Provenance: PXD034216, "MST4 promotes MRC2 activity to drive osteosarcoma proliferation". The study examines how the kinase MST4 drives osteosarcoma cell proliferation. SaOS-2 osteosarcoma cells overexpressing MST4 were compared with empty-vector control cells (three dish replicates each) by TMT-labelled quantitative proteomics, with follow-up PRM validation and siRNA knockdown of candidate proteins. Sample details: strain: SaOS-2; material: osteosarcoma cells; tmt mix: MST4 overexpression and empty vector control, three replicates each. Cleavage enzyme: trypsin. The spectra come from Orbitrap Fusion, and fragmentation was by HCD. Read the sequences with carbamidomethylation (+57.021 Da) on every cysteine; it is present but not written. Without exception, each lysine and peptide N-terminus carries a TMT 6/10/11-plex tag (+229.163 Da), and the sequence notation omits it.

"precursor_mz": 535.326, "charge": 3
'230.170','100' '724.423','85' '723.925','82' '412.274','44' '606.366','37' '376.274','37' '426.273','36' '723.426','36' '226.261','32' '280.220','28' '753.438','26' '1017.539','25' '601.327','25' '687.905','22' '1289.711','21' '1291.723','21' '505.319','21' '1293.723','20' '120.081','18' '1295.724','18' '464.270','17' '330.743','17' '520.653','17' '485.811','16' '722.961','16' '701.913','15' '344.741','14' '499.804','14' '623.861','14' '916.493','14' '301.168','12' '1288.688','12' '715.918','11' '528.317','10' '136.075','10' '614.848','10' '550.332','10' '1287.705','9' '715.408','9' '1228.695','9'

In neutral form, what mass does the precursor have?
1602.956 Da, the result of (m/z minus 1.00728) times 3.

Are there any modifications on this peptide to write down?
No, none to report.

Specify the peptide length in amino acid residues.
7 residues long.

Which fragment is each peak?
376.274 -> y1 +K; 505.319 -> y2 +E; 606.366 -> y3 +T; 753.438 -> y4 +F; 916.493 -> y5 +Y; 1017.539 -> y6 +T; 344.741 -> b2++ +KT; 426.273 -> b3++ +Y; 499.804 -> b4++ +F; 550.332 -> b5++ +T; 1228.695 -> b6 +E; 614.848 -> b6++; 120.081 -> imm F; 136.075 -> imm Y; 230.170 -> whole tag

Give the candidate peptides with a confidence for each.
#1 KTYFTEK (near certain, 99%)

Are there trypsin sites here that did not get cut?
After K1; 1 in total.

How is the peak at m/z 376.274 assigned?
The ion observed at m/z 376.274 is y1. It represents the last residue (K), charge 1+.

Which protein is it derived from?
Neuronal calcium sensor 1 (NCS1, P62166), residues 19 to 25.

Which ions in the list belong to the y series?
y1, y2, y3, y4, y5 and y6.